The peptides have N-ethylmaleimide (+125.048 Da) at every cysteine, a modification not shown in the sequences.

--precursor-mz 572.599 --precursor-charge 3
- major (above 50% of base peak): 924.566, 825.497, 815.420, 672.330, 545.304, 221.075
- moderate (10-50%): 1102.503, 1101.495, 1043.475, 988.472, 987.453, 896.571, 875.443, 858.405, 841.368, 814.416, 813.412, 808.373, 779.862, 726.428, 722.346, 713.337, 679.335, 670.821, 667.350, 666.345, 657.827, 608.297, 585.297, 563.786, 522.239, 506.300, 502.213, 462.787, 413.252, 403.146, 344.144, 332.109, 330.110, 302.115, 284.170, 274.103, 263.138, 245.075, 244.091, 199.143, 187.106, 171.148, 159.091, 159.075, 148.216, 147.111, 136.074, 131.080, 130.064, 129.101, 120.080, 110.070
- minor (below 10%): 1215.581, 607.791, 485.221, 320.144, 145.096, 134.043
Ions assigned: y_1 147.111 | y_2 284.170 | y_5 585.297 | y_6 672.330 | y_7 858.405 | y_8 987.453 | y_9 1101.495 | y_10++ 607.791 | b_2 159.075 | b_3 274.103 | b_4 403.146 | b_5 502.213 | y_1-H2O 129.101 | y_8-H2O++ 485.221 | y_12-NH3++ 713.337 | b_8-NH3 841.368 | a_2 131.080 | internal-DEV 344.144 | imm. H 110.070 | imm. W 159.091 | y_9 isotope 1102.503
Top candidate: TGDEVLNEWSSDVHK
Probability: 0.99
Modified residues: none; Formula: C73H110N20O28; Calculated mass: 1714.7798 Da; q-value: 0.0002

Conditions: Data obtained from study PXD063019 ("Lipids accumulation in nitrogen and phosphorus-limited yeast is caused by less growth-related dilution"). The study covers Yarrowia lipolytica and Rhodotorula toruloides. Recorded for this sample: strain: IFO0880; material: cells; method: label-free data-dependent acquisition, Orbitrap Fusion Lumos. enzyme=trypsin. MS2 fragmentation method: HCD.